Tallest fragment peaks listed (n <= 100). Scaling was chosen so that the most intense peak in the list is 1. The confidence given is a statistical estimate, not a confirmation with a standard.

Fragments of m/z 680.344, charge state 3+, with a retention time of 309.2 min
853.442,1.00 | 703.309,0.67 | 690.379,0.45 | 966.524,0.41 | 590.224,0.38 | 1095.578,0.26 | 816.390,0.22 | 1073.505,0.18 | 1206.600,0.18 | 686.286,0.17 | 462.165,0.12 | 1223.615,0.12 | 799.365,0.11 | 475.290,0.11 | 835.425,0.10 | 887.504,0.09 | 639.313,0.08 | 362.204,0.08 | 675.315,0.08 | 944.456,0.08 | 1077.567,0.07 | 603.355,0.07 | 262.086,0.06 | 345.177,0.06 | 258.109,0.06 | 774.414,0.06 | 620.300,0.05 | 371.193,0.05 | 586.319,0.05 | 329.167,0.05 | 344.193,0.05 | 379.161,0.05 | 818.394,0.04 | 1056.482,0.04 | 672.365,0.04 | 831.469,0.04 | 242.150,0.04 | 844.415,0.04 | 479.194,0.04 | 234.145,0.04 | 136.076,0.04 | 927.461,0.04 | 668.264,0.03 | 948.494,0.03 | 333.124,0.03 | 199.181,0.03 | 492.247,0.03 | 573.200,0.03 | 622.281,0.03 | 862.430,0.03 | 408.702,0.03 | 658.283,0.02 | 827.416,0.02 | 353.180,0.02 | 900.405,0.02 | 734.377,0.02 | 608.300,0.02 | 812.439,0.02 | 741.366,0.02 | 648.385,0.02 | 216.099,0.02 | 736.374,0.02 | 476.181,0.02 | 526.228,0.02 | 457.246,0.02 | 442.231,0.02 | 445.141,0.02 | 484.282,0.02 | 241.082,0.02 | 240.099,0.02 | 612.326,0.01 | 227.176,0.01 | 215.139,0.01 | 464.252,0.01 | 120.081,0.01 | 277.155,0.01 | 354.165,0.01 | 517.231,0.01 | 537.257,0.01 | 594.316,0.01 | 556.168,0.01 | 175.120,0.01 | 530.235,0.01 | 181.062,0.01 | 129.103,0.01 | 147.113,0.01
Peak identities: 147.113 -> y(1) +K, 234.145 -> y(2) +S, 362.204 -> y(3) +Q, 475.290 -> y(4) +I, 603.355 -> y(5) +Q, 690.379 -> y(6) +S, 853.442 -> y(7) +Y, 966.524 -> y(8) +I, 1095.578 -> y(9) +E, 1223.615 -> y(10) +Q, 612.326 -> y(10)++, 262.086 -> b(2) +NM(+15.99), 333.124 -> b(3) +A, 462.165 -> b(4) +E, 590.224 -> b(5) +Q, 703.309 -> b(6) +I, 816.390 -> b(7) +I, 944.456 -> b(8) +Q, 1073.505 -> b(9) +E, 129.103 -> y(1)-H2O, 344.193 -> y(3)-H2O, 345.177 -> y(3)-NH3, 586.319 -> y(5)-NH3, 672.365 -> y(6)-H2O, 835.425 -> y(7)-H2O, 1077.567 -> y(9)-H2O, 1206.600 -> y(10)-NH3, 445.141 -> b(4)-NH3, 526.228 -> b(5)-CH4SO, 573.200 -> b(5)-NH3, 639.313 -> b(6)-CH4SO, 686.286 -> b(6)-NH3, 799.365 -> b(7)-NH3, 1056.482 -> b(9)-NH3, 675.315 -> a(6), 199.181 -> int II-CO, 216.099 -> int SQ, 227.176 -> int II, 240.099 -> int EQ-H2O, 242.150 -> int QI, 258.109 -> int EQ, 277.155 -> int IY, 353.180 -> int EQI-H2O, 371.193 -> int EQI, 379.161 -> int YSQ, 442.231 -> int AEQI, 476.181 -> int M(+15.99)AEQ, 492.247 -> int IYSQ, 136.076 -> Imm-Y
Leading candidate: NM(+15.99)AEQIIQEIYSQIQSK (99%)
Share of listed intensity explained: 86%; Bonds covered: 15 of 16; Protein match: Transketolase (TKT, P29401); Location: 265-281; Organism: Homo sapiens

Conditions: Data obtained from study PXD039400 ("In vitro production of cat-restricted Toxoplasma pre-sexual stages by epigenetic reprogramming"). Species in the dataset: Homo sapiens and Toxoplasma gondii RH. Conditions of this sample: strain: RH AP2XII-1 mAID / AP2XI-2 mAID; material: infected human foreskin fibroblast cells; genotype: AP2XII-1 and AP2XI-2 conditional double knockdown (auxin-inducible degron); treatment: indole-3-acetic acid (AP2 depletion); time: 48 h; medium: DMEM with 10% fetal bovine serum. Proteolytic enzyme: trypsin. The peptides were measured on Q Exactive HF.